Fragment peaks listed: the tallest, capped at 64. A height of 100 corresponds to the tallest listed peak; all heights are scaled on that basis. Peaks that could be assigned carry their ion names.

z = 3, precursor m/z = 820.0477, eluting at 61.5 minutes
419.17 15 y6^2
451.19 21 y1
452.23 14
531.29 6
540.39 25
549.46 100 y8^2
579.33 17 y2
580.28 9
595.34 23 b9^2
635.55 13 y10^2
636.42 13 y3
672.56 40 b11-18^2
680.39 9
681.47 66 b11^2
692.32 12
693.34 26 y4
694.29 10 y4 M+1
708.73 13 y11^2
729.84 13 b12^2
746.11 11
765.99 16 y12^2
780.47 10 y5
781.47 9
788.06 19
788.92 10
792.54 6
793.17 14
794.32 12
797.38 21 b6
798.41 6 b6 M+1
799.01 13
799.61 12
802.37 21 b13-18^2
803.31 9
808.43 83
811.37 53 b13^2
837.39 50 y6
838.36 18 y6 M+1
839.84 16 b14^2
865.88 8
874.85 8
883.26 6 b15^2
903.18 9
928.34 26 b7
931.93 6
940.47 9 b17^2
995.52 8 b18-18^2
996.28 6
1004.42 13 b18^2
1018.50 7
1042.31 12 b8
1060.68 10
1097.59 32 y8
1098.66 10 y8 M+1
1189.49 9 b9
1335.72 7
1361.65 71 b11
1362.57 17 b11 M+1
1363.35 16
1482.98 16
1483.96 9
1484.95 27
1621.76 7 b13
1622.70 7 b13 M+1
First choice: [+304.2071]-M[+31.9898]GGGGTMNM[+15.9949]GDPYGSGGQK[+304.2071], probability 70% or [+304.2071]-MGGGGTM[+31.9898]NM[+15.9949]GDPYGSGGQK[+304.2071], probability 5% or none of these, probability 25%
Positional isomers that this scan does not fully resolve.

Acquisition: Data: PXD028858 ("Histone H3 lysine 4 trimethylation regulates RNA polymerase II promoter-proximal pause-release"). The sample analysed here came from Mus musculus. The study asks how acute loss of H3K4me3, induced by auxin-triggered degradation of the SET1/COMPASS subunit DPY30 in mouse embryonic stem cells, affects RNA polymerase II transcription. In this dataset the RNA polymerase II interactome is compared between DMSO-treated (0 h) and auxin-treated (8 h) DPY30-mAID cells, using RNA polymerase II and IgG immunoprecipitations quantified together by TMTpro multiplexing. Experimental condition: strain: E14 embryonic stem cells, DPY30-mAID; material: cells; extract: immunoprecipitate; mixed conditions: vehicle (DMSO) 0 h and auxin 8 h; anti-RNA polymerase II and IgG control pull-downs. The protease here was trypsin. Acquisition details: instrument Orbitrap Fusion Lumos, fragmentation CID. Fragment m/z values are accurate only to about 0.5.